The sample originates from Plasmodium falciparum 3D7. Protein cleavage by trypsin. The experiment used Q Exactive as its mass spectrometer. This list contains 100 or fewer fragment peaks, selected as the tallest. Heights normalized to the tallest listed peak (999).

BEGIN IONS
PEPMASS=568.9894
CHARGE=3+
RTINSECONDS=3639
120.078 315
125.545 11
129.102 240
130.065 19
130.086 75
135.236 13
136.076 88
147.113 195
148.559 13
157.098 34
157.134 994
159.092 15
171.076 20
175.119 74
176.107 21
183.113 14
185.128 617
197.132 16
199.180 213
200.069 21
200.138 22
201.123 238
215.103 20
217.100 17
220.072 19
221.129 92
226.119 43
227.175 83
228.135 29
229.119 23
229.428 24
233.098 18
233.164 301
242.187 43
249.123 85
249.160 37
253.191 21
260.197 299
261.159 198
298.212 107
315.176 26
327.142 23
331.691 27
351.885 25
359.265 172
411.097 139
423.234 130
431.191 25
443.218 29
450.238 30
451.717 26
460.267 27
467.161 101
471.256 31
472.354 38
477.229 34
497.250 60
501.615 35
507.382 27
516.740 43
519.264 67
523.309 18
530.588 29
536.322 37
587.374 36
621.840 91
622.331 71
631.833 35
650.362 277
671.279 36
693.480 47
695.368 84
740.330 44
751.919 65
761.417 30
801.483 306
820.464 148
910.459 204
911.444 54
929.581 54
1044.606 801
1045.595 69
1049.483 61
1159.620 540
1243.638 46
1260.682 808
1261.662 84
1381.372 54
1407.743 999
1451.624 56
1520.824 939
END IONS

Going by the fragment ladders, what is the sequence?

A precursor at m/z 568.9894 with charge 3+ means a neutral mass of 1703.946 Da.

The y ions, taken from the C-terminus, build up from water plus a proton (19.018):
y1 147.113: +128.095 = K
y2 260.197: +113.084 = L/I
y3 359.265: +99.068 = V
y4 472.354: +113.089 = L/I
y 801.483: +329.129 = a gap that this step does not resolve
y 929.581: +128.098 = K
y 1044.606: +115.025 = D
y 1159.620: +115.014 = possibly D
y 1260.682: +101.062 = T
y 1407.743: +147.061 = F
y 1520.824: +113.081 = L/I
What is left from the last y ion to MH+: 184.13 = a gap (could be A + L/I, in either order)

b ions in order from the N-terminus, measured from a proton (1.007):
b2 185.128: +184.121 = a gap (could be A + L/I, in either order)
b3 298.212: +113.084 = L/I

Sequence with mass gaps: {184.121}LFT{115.014}DK{329.129}LVLK. L is written for L/I.

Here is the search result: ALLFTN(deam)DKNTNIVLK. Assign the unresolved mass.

AL accounts for the 184.121 gap (calc. 184.121).
N(deam) accounts for the 115.014 gap (calc. 115.027).
NTN accounts for the 329.129 gap (calc. 329.134).
Its calculated mass is 1703.946 Da, and the precursor gives 1703.946.

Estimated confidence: good
Marked peaks:
y1-18	129.10
y1-17	130.09
y1	147.11
a2	157.13
b2	185.13
int(LL-28)	199.18
int(NI-28)	200.14
int(FT-28)	221.13
int(LL)	227.18
int(NI)	228.14
int(LF-28)	233.16
y2-18	242.19
int(FT)	249.12
y2	260.20
int(LF)	261.16
b3	298.21
y3	359.27
y4	472.35
y11-18(2+)	621.84
y11-17(2+)	622.33
y12-18(2+)	695.37
y13-18(2+)	751.92
y7	801.48
y8	929.58
y9	1044.61
y10	1159.62
y11-17	1243.64
y11	1260.68
y12	1407.74
y13	1520.82